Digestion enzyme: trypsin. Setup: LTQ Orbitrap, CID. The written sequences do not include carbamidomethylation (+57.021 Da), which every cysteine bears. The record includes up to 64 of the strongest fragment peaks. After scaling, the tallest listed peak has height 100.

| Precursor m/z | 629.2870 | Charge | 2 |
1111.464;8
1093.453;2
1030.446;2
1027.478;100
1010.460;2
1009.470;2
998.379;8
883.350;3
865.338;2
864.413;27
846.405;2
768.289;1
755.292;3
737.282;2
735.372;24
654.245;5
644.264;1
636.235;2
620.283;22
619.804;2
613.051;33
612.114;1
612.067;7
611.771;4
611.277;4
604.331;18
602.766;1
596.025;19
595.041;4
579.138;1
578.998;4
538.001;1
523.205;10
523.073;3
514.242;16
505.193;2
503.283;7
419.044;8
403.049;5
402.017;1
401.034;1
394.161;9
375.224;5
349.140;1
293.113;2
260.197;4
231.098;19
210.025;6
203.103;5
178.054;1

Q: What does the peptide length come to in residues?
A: 10 residues long.

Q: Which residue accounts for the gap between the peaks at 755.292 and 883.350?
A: Difference 128.058, in line with glutamine (Q) (residue mass 128.059).

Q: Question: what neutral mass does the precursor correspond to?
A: Subtract 1.00728 from the m/z and multiply the result by 2: 1256.559 Da.

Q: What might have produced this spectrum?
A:
1. TEYEMTQDLK - very strong

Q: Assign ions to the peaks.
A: 1027.478: y8; 864.413: y7; 735.372: y6; 620.283: precursor-H2O++; 231.098: b2; 604.331: y5; 514.242: y8++; 523.205: b4; 394.161: b3; 1111.464: b9; 998.379: b8; 503.283: y4; 203.103: a2; 375.224: y3; 654.245: b5; 260.197: y2; 883.350: b7; 755.292: b6; 1093.453: b9-H2O; 737.282: b6-H2O; 636.235: b5-H2O; 846.405: y7-H2O; 1009.470: y8-H2O; 505.193: b4-H2O; 293.113: EY internal; 865.338: b7-H2O; 1010.460: y8-NH3

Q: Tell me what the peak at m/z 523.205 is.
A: Peak m/z 523.205 -> b4: the first 4 residues (TEYE), charge 1+.